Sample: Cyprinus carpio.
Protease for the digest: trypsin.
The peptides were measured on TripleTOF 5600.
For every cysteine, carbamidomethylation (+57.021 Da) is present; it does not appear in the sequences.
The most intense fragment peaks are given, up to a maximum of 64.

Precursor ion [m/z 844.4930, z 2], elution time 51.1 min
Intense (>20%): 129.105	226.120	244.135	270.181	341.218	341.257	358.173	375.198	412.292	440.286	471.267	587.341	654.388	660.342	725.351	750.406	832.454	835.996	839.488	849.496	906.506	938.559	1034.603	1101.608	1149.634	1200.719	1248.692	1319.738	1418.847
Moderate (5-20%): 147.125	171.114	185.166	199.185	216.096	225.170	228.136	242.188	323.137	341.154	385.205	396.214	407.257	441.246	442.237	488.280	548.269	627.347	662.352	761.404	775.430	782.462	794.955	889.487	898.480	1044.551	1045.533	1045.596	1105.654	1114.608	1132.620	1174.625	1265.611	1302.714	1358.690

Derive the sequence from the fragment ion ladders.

The precursor is at m/z 844.4930, its charge is 2+, and its neutral mass is 1686.971 Da.

y series read C-terminus first; origin at water plus a proton (19.018):
y? 375.198: +356.180 = residues left unassigned
y? 488.280: +113.082 = L/I
y? 587.341: +99.061 = V
y? 750.406: +163.065 = Y
y? 906.506: +156.100 = perhaps R, or G + V (order unknown)
y? 1034.603: +128.097 = K
y? 1149.634: +115.031 = D
y? 1248.692: +99.058 = V
y? 1319.738: +71.046 = A
Intact peptide (MH+) less the final y ion: 368.24 = residues left unassigned

The b-ion series, read from the N-terminus, with a start of 1.007 (one proton):
b? 270.181: +269.174 = perhaps L/I + R (order unknown)
b? 440.286: +170.105 = perhaps A + V, or G + L/I (order unknown)
b? 654.388: +214.102 = perhaps D + V (order unknown)
b? 839.488: +185.100 = perhaps A + N, or G + K, or G + Q (order unknown)
b? 938.559: +99.071 = V

b 270.181 plus y 1319.738 differs from the neutral mass plus two protons by 99.07 = V
b 839.488 plus y 906.506 differs from the neutral mass plus two protons by 57.01 = G

So far the sequence reads <gap 269.174>VAVDKGVYVL<gap 356.180>, with masses in place of the unread parts. Mass does not tell L from I, so L stands for either.

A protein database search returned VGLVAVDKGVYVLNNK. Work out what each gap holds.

- VGL: calculated 269.174, observed 269.174
- NNK: calculated 356.181, observed 356.180
The peptide's calculated mass is 1686.967 Da.

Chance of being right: 0.99
Identified fragments: y10+ 1149.63, b3+ 270.18, y12+ 1319.74, b10+ 938.56, b5+ 440.29, y8+ 906.51, a5+ 412.29, y9+ 1034.60, y11+ 1248.69, a2+ 129.11, y7-NH3+ 832.45, b12+ 1200.72, y5+ 587.34, y6+ 750.41, y3+ 375.20, b9+ 839.49, int(GLVA) 341.22, y3-NH3+ 358.17, b7+ 654.39, y7+ 849.50, int(VAVD) 385.21, y12-NH3+ 1302.71, int(GL) 171.11, a3+ 242.19, y4+ 488.28, b8+ 782.46, y15++ 794.96, y8-NH3+ 889.49, y10-NH3+ 1132.62, int(VLNN) 441.25, int(LN) 228.14